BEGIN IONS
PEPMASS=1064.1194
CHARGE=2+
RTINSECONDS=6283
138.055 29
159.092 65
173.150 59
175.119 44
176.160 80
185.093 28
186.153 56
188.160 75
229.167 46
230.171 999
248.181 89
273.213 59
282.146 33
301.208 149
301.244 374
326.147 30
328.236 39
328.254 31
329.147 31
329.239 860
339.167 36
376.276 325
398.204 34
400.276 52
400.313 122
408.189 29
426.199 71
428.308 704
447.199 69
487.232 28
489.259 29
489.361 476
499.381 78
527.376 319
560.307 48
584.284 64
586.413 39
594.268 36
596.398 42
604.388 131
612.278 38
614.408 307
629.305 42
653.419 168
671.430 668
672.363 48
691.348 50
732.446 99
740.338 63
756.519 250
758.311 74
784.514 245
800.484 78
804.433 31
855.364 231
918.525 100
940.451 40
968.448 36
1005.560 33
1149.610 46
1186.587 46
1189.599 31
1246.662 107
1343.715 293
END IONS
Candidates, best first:
1) [TMT6plex]-VVVSGLPPSGSWQDLK[TMT6plex] 99%
Molecular formula: C92[13C]8H161N21[15N]2O27 | Bond coverage: 14 of 15 | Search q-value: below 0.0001 | From protein: Serine/arginine-rich splicing factor 1 (Srsf1, Q6PDM2) | Position in protein: 123-138 | Species: Mus musculus | Order not shown by the fragments: S9-G10
Marked peaks:
376.276  y1
489.361  y2
604.388  y3
732.446  y4
918.525  y5
1005.560  y6
1149.610  y8
1246.662  y9
1343.715  y10
672.363  y10^2+
329.239  b1
428.308  b2
527.376  b3
614.408  b4
671.430  b5
784.514  b6
596.398  b4-H2O
653.419  b5-H2O
301.244  a1
400.313  a2
499.381  a3
586.413  a4
756.519  a6
185.093  internal-PS
282.146  internal-PPS
329.147  internal-PSGS
339.167  internal-PPSG
426.199  internal-PPSGS
612.278  internal-PPSGSW
159.092  imm. W
230.171  intact tag

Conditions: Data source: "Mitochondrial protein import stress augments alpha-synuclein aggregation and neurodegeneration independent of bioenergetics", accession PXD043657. Sampled organism(s): Mus musculus. Recorded for this sample: material: spinal cord, Triton X-100 insoluble fraction; extract: 0.5% Triton X-100 insoluble fraction. The peptides come from proteins digested with trypsin. Acquisition was done on Orbitrap Fusion Lumos.